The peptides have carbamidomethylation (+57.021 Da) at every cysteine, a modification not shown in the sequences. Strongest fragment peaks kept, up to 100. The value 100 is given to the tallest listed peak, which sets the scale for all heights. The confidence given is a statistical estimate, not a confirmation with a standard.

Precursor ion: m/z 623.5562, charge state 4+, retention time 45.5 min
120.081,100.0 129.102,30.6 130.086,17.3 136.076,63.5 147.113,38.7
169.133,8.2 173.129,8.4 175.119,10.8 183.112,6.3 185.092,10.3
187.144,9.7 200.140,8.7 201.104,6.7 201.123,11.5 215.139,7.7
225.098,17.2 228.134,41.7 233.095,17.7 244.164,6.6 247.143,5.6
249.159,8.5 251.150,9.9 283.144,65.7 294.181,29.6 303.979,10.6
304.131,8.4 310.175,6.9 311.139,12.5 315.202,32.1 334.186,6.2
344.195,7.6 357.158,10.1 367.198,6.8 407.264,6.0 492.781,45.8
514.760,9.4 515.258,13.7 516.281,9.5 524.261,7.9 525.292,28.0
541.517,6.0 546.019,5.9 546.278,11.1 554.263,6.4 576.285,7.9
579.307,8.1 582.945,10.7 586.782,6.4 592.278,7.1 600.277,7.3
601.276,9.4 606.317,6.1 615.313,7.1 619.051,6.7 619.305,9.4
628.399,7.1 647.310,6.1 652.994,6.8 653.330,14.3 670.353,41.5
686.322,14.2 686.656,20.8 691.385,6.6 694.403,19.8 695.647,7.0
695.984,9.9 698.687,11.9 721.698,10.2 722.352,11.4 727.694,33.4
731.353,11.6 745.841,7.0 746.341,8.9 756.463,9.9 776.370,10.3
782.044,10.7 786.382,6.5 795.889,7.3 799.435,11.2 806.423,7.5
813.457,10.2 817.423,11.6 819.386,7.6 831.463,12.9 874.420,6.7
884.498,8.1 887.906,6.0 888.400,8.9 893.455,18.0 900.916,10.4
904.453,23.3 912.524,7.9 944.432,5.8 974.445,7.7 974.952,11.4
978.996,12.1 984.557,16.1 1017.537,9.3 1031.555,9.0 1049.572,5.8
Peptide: FYSHMVRPGDLTGHSDFHLFK, confident, 99%
Mods: none | Share of listed intensity explained: 44% | Backbone bonds with an ion: 14 of 20 | Organism: Homo sapiens | Neutral mass: 2490.196 Da
What each peak is: 120.081 (imm F), 129.102 (y1-18), 130.086 (y1-17), 136.076 (imm Y), 147.113 (y1), 283.144 (a2), 294.181 (y2), 311.139 (b2), 407.264 (y3), 524.261 (y14^3), 546.019 (y19^4), 576.285 (y15^3), 619.051 (precursor-18^4), 619.305 (precursor-17^4), 652.994 (y17^3), 653.330 (y17^3 M+1), 691.385 (y5), 695.647 (b18^3), 695.984 (b18^3 M+1), 698.687 (y18^3), 722.352 (b13-18^2), 727.694 (y19^3), 731.353 (b13^2), 782.044 (y20^3), 806.423 (y6), 893.455 (y7), 900.916 (b16^2), 904.453 (y16-18^2), 974.445 (b17^2), 974.952 (b17^2 M+1), 978.996 (y17^2)

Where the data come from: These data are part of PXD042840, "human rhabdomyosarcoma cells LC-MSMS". The material is from Homo sapiens. Recorded for this sample: run type: blank. Enzyme: trypsin. Data were collected with HCD fragmentation on Q Exactive HF.